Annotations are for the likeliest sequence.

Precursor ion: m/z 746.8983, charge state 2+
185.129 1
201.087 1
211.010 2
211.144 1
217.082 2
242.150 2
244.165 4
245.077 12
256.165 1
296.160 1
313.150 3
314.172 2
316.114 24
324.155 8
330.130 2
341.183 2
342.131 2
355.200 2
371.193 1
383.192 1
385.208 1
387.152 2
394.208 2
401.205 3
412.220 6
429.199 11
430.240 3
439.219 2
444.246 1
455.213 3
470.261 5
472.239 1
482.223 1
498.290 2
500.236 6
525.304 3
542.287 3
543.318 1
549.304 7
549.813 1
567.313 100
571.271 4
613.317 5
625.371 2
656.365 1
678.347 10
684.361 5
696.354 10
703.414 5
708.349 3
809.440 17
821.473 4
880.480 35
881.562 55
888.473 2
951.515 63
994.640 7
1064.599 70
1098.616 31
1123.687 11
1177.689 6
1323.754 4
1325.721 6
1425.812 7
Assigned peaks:
y2: 244.165
y4: 470.261
y5: 567.313
y6: 696.354
y7: 809.440
y8: 880.480
y9: 951.515
y10: 1064.599
y11: 1177.689
b2: 245.077
b3: 316.114
b4: 429.199
b5: 542.287
b6: 613.317
b7: 684.361
y3-H2O: 355.200
y5-H2O: 549.304
y6-H2O: 678.347
a2: 217.082
a4: 401.205
a7: 656.365
internal AI: 185.129
internal EA: 201.087
internal LAA: 256.165
internal EAI-H2O: 296.160
internal EAI: 314.172
internal EPP: 324.155
internal AALE: 385.208
Ranked matches:
* DEAILAALEPPEPK | confident
Modifications: none | Elemental formula: C67H109N15O23 | Calculated monoisotopic mass: 1491.7821 Da | Mass error: -0.0 ppm | Share of listed intensity explained: 68% | Backbone bonds with an ion: 10 of 13 | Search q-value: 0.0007 | Protein: Cell division control protein 42 homolog (CDC42, P60953) | Location: 170-183

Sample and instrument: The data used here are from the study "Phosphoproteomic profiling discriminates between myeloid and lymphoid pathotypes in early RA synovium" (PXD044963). In terms of species, the sample is from Homo sapiens. Recorded for this sample: material: synovial tissue biopsy; clinical group: rheumatoid arthritis, lymphoid pathotype; treatment: none (treatment-naive); extract: total proteome. Digestion: trypsin. The spectra were recorded on Q Exactive.